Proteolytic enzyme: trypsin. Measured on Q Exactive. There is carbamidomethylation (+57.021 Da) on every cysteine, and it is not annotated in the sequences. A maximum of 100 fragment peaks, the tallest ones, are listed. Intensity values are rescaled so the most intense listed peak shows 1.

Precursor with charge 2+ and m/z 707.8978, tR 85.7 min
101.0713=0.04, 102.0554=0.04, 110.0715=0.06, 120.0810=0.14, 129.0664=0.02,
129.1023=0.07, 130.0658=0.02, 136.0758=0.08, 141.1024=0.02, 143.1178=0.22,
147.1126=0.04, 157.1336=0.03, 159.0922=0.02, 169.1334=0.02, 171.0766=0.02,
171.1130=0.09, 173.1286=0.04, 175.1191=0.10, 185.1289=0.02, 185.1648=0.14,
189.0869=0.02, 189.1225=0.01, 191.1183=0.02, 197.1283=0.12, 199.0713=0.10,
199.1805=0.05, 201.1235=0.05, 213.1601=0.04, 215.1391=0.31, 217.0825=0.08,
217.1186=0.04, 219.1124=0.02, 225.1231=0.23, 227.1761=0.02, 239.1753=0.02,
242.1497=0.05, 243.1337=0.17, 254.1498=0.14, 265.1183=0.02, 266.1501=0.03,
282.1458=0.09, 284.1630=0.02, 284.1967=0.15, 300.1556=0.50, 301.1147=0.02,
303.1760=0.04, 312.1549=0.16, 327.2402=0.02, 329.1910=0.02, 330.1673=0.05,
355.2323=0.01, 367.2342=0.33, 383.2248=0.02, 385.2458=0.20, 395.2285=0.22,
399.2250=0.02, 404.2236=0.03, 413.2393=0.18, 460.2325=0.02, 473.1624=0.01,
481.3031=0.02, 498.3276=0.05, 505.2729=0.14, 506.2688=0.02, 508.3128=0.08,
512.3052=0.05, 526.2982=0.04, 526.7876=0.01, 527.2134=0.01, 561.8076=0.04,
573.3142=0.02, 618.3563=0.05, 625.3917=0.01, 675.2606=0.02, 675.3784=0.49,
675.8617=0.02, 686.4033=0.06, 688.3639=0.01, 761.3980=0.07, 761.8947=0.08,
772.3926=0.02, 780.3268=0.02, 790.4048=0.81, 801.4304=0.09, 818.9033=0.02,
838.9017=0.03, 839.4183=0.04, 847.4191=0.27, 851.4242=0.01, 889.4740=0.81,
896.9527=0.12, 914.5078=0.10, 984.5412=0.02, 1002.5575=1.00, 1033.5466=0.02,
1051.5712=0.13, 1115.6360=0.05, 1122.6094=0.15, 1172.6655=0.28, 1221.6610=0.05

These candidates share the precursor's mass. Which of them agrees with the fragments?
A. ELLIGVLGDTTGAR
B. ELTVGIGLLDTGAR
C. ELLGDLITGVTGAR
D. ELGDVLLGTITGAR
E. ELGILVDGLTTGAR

Answer: E

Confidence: firm
Ions assigned:
- 101.0713: internal GA-CO
- 102.0554: a1
- 129.0664: internal GA
- 143.1178: internal LG-CO
- 171.1130: internal LG
- 175.1191: y1
- 185.1648: internal LV-CO
- 199.1805: internal IL-CO
- 213.1601: internal LV
- 215.1391: a2
- 225.1231: b2-H2O
- 227.1761: internal IL
- 243.1337: b2
- 282.1458: b3-H2O
- 284.1967: internal LGI
- 300.1556: b3
- 303.1760: y3
- 329.1910: y7-H2O++
- 385.2458: a4
- 395.2285: b4-H2O
- 404.2236: y4
- 413.2393: b4
- 505.2729: y5
- 508.3128: b5-H2O
- 618.3563: y6
- 625.3917: b6
- 675.3784: y7
- 772.3926: y8-H2O
- 790.4048: y8
- 889.4740: y9
- 984.5412: y10-H2O
- 1002.5575: y10
- 1115.6360: y11
- 1172.6655: y12